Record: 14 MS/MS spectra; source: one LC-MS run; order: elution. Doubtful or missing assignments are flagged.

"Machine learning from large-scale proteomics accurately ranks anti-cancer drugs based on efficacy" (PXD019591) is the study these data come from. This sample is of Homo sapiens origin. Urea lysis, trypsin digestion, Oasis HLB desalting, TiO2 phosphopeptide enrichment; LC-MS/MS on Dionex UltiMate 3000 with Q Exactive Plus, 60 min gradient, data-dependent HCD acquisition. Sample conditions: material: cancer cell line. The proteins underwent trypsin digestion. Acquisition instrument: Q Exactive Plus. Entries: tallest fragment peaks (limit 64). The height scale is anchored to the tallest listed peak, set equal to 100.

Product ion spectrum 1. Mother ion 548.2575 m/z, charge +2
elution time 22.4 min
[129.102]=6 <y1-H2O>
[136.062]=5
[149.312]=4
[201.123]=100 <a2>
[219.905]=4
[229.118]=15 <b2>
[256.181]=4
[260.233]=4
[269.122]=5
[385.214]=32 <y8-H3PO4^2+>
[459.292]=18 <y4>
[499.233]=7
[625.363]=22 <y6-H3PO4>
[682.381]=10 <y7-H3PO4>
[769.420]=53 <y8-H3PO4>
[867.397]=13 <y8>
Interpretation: DISGPS(+79.97)PSKK
Match confidence: fairly confident, 90%
Lower-ranked matches: nothing close

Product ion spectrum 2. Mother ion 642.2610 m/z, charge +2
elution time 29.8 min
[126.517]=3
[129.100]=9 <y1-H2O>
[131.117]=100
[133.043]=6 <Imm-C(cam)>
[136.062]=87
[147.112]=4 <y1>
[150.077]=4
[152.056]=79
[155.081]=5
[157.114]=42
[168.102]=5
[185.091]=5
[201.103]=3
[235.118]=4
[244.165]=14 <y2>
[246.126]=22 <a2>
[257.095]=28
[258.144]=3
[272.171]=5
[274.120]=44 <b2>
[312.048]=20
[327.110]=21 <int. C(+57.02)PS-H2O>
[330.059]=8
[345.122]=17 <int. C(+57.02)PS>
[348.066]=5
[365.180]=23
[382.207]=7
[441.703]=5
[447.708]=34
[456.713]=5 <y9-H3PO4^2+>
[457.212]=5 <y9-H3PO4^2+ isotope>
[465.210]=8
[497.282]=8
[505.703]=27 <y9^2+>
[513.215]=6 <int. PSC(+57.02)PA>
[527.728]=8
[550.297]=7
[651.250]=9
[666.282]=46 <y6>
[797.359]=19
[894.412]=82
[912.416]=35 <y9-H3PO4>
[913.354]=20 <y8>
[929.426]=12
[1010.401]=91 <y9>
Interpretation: LC(+57.02)PSC(+57.02)PASS(+79.97)PK
Match confidence: leaning, 70%
Lower-ranked matches: LC(+57.02)PSC(+57.02)PAS(+79.97)SPK (doubtful, 25%)

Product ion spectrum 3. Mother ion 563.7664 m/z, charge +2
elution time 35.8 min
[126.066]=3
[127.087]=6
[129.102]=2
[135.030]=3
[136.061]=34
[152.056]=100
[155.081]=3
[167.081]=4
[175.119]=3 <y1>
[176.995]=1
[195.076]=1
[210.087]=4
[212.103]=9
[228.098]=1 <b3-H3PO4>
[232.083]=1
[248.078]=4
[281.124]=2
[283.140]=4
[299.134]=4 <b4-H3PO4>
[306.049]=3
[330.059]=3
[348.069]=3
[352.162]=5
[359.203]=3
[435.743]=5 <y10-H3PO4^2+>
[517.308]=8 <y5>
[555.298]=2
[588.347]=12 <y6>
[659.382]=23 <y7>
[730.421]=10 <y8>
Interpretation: ASS(+79.97)AAAAAALSR
Match confidence: fairly confident, 85%
Lower-ranked matches: AS(+79.97)SAAAAAALSR (doubtful, 15%)

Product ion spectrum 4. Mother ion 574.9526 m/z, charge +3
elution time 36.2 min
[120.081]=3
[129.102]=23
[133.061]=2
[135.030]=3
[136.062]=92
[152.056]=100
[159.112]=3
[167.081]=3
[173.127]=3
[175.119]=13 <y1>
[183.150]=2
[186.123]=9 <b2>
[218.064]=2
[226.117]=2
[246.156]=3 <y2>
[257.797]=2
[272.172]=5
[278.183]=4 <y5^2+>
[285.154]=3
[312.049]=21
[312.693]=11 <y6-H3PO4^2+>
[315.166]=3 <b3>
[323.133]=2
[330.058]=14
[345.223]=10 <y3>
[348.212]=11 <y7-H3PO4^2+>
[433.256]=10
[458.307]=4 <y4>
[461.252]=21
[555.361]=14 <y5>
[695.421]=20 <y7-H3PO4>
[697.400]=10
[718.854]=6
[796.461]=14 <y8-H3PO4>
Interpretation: GKELSDQATAS(+79.97)PIVAR
Match confidence: confident, 99%
Lower-ranked matches: nothing close

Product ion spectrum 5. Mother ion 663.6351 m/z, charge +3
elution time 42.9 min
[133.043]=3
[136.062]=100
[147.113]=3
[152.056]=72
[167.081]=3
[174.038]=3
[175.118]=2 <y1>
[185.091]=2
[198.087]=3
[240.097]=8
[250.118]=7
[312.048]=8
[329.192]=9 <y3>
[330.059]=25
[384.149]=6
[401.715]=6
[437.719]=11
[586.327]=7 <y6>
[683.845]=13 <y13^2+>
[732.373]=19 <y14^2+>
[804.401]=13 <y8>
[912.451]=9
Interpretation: ETQS(+79.97)PPSLQHSMSAVPGR
Match confidence: leaning, 75%
Lower-ranked matches: ET(+79.97)QSPPSLQHSMSAVPGR (doubtful, 15%)

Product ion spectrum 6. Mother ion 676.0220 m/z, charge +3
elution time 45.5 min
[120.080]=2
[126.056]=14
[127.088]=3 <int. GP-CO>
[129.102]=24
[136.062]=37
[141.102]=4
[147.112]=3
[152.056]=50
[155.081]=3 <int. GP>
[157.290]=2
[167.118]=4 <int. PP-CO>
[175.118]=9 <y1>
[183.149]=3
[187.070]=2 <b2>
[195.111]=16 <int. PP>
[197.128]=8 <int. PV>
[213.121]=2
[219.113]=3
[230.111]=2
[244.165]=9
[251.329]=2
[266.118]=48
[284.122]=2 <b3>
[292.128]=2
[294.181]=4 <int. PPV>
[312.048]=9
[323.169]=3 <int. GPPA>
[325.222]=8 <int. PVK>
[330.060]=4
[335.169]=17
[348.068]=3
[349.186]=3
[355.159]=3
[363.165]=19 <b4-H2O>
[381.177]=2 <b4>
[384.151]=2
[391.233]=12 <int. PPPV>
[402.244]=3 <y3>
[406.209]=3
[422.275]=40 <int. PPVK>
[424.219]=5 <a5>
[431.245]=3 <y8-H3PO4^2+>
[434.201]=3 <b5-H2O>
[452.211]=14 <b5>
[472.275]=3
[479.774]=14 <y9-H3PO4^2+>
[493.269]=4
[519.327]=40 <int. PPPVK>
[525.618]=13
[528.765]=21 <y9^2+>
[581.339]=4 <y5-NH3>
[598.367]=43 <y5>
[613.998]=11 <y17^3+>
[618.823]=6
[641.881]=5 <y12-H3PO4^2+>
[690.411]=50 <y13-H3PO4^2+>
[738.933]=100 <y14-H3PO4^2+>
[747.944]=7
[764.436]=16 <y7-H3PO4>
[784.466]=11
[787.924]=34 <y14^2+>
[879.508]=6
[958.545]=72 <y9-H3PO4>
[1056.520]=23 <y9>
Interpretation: EGPPAPPPVKPPPS(+79.97)PVNIR
Match confidence: confident, 99%
Lower-ranked matches: nothing close

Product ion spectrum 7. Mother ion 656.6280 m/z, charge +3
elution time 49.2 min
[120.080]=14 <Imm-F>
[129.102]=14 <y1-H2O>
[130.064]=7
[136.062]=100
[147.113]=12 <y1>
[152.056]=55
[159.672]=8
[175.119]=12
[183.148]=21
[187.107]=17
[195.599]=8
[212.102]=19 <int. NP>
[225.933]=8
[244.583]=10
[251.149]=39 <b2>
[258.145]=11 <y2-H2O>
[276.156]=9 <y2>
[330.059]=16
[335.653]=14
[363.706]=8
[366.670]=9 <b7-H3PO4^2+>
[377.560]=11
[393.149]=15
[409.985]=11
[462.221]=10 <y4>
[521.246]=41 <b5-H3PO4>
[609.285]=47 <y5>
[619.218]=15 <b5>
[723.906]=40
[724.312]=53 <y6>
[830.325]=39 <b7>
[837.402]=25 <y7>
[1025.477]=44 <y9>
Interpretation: LHS(+79.97)SNPNLSTLDFGEEK
Match confidence: tentative, 60%
Lower-ranked matches: LHSS(+79.97)NPNLSTLDFGEEK (doubtful, 35%)

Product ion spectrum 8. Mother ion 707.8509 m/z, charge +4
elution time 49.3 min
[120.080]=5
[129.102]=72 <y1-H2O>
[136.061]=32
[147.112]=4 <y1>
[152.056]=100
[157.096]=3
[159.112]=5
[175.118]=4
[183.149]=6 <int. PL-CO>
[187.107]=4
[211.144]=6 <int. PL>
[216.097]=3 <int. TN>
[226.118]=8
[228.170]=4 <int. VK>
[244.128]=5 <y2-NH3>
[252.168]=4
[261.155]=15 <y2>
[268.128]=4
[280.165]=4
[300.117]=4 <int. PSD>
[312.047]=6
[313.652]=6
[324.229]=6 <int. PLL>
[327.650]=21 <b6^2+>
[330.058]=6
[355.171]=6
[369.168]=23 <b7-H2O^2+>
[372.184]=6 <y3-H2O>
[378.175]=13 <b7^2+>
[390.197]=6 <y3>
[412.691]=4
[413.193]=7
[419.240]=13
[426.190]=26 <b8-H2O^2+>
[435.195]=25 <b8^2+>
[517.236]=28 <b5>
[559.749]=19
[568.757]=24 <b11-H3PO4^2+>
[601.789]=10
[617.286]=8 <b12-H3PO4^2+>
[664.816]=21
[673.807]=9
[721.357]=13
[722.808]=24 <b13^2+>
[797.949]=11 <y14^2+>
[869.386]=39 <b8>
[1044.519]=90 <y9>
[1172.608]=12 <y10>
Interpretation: RTGSDHTNPTS(+79.97)PLLVKPSDLLEENK
Match confidence: fairly confident, 90%
Lower-ranked matches: RTGSDHTNPT(+79.97)SPLLVKPSDLLEENK (doubtful, 10%)

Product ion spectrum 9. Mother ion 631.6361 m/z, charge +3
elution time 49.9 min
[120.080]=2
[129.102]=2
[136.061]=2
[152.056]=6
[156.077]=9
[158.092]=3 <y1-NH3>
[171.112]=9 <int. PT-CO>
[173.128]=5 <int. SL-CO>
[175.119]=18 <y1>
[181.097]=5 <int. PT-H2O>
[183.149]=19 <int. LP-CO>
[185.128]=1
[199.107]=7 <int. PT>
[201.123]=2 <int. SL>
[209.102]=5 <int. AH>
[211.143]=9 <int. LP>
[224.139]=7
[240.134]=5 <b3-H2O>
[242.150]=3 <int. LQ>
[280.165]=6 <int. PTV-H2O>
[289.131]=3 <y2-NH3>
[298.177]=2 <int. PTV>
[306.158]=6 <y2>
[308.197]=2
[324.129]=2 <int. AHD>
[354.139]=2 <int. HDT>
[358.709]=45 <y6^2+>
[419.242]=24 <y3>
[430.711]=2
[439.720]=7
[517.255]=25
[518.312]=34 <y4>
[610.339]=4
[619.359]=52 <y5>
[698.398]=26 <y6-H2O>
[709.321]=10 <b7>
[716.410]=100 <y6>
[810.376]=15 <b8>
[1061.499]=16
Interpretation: GSLQAHDTSS(+79.97)LPTVIMR
Match confidence: tentative, 50%
Lower-ranked matches: GSLQAHDTS(+79.97)SLPTVIMR (tentative, 45%)

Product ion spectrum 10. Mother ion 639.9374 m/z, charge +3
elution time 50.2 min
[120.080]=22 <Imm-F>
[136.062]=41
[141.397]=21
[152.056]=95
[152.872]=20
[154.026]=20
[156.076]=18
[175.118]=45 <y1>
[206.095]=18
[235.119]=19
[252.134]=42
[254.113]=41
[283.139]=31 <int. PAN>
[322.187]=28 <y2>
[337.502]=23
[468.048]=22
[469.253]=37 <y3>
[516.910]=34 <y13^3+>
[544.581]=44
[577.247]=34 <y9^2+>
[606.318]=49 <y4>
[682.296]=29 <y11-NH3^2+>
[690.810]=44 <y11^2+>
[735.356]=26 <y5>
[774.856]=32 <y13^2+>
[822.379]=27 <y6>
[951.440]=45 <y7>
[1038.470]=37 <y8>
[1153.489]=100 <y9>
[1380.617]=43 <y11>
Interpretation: STT(+79.97)PANLDSESEHFFR
Match confidence: tentative, 60%
Lower-ranked matches: S(+79.97)TTPANLDSESEHFFR (doubtful, 20%); ST(+79.97)TPANLDSESEHFFR (doubtful, 15%)

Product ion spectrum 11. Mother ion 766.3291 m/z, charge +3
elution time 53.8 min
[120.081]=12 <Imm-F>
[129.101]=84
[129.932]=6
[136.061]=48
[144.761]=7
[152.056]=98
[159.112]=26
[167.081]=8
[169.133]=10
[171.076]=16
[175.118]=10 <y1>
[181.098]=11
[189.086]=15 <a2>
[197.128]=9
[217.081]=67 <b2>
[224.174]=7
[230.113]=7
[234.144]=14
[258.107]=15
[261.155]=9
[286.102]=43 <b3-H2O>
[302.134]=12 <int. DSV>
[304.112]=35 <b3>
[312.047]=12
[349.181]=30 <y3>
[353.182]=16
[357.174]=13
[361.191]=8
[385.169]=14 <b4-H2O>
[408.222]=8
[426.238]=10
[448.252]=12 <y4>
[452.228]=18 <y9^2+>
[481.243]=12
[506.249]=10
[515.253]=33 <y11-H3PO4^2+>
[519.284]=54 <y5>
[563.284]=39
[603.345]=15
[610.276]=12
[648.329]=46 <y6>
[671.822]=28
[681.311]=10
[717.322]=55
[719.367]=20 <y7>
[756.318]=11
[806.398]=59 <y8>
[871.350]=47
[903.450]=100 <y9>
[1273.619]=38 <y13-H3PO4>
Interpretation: TDSVDLKS(+79.97)PFGS(+79.97)PSAEAVSSR
Match confidence: confident, 98%
Lower-ranked matches: nothing close

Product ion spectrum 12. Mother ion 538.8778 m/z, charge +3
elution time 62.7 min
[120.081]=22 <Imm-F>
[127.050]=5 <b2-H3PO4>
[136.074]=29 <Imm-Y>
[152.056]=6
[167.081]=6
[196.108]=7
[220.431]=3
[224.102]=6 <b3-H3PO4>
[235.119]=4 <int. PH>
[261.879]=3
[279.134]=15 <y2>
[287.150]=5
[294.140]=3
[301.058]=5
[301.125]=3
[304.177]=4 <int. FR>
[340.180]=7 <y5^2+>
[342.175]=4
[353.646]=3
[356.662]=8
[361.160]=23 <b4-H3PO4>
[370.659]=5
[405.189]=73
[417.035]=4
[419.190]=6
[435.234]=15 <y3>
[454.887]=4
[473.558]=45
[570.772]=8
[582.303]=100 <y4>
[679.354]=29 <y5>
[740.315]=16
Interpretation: GS(+79.97)PHYFS(+79.97)PFRPY
Match confidence: fairly confident, 95%
Lower-ranked matches: nothing close

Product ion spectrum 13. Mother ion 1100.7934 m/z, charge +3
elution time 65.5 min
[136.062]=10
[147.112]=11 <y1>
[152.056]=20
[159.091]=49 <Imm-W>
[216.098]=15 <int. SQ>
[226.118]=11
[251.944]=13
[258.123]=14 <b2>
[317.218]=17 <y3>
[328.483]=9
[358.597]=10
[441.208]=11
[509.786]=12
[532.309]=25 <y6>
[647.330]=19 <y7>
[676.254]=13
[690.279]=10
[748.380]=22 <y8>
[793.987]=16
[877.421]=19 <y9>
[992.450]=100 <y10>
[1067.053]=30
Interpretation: WAYNNSDGGTAWISQES(+79.97)FDVDETDSGAGLK
Match confidence: doubtful, 30%
Lower-ranked matches: WAYNNSDGGTAWIS(+79.97)QESFDVDETDSGAGLK (doubtful, 20%); WAYNNS(+79.97)DGGTAWISQESFDVDETDSGAGLK (doubtful, 20%); WAYNNSDGGT(+79.97)AWISQESFDVDETDSGAGLK (doubtful, 10%)

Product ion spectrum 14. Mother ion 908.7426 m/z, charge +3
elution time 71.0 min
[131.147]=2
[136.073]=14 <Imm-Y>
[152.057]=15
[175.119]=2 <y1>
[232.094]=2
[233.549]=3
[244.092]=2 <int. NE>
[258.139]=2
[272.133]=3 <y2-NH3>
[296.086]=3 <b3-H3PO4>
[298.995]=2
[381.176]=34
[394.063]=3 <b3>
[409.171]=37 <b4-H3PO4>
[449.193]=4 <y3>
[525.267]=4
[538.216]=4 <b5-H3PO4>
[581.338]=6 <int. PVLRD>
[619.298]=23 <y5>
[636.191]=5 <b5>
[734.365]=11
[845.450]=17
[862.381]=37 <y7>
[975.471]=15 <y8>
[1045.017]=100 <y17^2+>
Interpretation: (-17.03)-QDS(+79.97)LEPVLRDPC(+57.02)YLINEGIC(+57.02)NR
Match confidence: fairly confident, 90%
Lower-ranked matches: nothing close